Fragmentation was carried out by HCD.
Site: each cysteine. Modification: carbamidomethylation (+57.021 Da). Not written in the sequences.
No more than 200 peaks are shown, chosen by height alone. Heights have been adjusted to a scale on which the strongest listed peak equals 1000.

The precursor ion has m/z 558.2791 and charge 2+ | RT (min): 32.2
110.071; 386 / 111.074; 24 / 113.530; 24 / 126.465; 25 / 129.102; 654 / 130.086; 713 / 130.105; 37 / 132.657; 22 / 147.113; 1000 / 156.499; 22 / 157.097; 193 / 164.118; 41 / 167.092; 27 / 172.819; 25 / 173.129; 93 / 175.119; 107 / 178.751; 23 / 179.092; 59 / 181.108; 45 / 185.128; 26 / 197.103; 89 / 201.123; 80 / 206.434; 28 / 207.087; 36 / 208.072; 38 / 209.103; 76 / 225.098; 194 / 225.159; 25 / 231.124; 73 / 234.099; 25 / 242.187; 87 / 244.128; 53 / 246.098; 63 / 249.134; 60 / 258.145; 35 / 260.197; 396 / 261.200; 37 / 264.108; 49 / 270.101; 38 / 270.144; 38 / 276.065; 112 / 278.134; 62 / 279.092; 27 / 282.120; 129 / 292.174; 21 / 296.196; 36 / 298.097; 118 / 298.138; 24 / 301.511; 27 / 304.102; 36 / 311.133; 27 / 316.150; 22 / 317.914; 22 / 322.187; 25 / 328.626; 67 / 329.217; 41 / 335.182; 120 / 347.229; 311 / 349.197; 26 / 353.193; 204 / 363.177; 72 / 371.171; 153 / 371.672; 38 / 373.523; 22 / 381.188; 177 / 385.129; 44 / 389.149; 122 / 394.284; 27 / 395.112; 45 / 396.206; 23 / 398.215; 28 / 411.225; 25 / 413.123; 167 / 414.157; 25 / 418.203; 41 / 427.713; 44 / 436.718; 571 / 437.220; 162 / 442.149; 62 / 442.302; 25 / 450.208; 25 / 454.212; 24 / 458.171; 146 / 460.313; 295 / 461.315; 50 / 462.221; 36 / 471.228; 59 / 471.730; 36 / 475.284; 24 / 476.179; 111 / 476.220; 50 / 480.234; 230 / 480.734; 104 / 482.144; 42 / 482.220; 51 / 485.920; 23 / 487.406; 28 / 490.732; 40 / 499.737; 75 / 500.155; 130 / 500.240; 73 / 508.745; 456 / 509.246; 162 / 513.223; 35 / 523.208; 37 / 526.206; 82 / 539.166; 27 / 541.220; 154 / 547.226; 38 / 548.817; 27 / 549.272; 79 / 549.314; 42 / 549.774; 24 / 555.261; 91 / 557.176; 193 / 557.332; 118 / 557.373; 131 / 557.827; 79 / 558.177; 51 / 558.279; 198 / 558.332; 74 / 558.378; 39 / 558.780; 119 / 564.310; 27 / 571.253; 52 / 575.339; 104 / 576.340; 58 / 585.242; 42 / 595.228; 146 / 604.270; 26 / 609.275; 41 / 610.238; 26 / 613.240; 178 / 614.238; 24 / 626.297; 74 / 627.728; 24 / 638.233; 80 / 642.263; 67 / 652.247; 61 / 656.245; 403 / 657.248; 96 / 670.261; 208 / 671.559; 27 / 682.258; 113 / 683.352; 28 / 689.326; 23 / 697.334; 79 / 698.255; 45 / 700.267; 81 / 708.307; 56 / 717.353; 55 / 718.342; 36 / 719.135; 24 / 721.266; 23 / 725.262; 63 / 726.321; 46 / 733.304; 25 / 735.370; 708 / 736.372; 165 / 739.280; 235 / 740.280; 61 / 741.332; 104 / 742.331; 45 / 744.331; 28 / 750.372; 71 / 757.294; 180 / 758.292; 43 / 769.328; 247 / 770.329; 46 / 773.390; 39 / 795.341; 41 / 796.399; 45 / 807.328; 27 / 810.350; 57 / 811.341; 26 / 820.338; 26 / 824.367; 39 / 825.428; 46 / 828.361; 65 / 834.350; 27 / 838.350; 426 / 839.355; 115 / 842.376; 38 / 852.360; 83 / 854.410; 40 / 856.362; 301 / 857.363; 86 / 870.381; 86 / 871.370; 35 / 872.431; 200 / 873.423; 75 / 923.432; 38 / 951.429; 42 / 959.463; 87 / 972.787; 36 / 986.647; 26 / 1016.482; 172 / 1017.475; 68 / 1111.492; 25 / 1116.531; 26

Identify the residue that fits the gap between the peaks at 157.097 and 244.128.
The match is serine (S): gap 87.031, residue mass 87.032.

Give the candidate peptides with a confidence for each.
VGSHCDLSLK (99%)

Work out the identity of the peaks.
y1 at 147.113; y1-NH3 at 130.086; y6 at 735.370; a2 at 129.102; y7^2+ at 436.718; y9^2+ at 508.745; b8-H2O at 838.350; b6 at 656.245; y2 at 260.197; immonium H at 110.071; y3 at 347.229; b8 at 856.362; y4 at 460.313; b7 at 769.328; y8^2+ at 480.234; a4 at 353.193; y7 at 872.431; p^2+ at 558.279; internal SH at 225.098; b2 at 157.097; b4 at 381.188; y9 at 1016.482; internal HCD at 413.123; y6 iso1 at 736.372; y9^2+ iso1 at 509.246; y7^2+ iso1 at 437.220; b5 at 541.220; internal SHCD at 500.155; internal GSH at 282.120; internal CDL at 389.149; p^2+ iso1 at 558.780; internal HC at 298.097; b8-H2O iso1 at 839.355; internal CD at 276.065; internal CDLS at 476.179; y5 at 575.339; a7 at 741.332; y8^2+ iso1 at 480.734; b6 iso1 at 657.248; internal LS-CO at 173.129; internal SH-CO at 197.103; y8 at 959.463; y2-H2O at 242.187; b8 iso1 at 857.363; internal HCDL at 526.206; b6-H2O at 638.233; internal LS at 201.123; p-H2O^2+ at 549.272; y9-H2O^2+ at 499.737; y9-H2O^2+ iso1 at 500.240; b4-H2O at 363.177; b6^2+ at 328.626; a8 at 828.361; internal GSHC at 442.149; y8-H2O^2+ at 471.228; y5 iso1 at 576.340; y6-H2O at 717.353; b3 at 244.128; y4 iso1 at 461.315; b9-H2O^2+ at 476.220; internal GSH-H2O at 264.108; b7 iso1 at 770.329; a7 iso1 at 742.331; y7-H2O^2+ at 427.713; internal SHC at 385.129; b9-H2O at 951.429; y3-H2O at 329.217; internal HC-CO at 270.101; b5-H2O at 523.208; y2 iso1 at 261.200; a2 iso1 at 130.105; y6-NH3 at 718.342; internal SH-H2O at 207.087; y8-H2O^2+ iso1 at 471.730; a5 at 513.223; y4-H2O at 442.302; p-H2O^2+ iso1 at 549.774; internal DLS-H2O at 298.138; immonium H iso1 at 111.074; internal DLS at 316.150

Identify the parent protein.
Filamin-A (FLNA, P21333), residues 2156 to 2165.

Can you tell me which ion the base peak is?
m/z 147.113: y1, the last residue (K), charge 1+.

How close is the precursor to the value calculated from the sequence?
The expected m/z is 558.2793, making the error -0.4 ppm.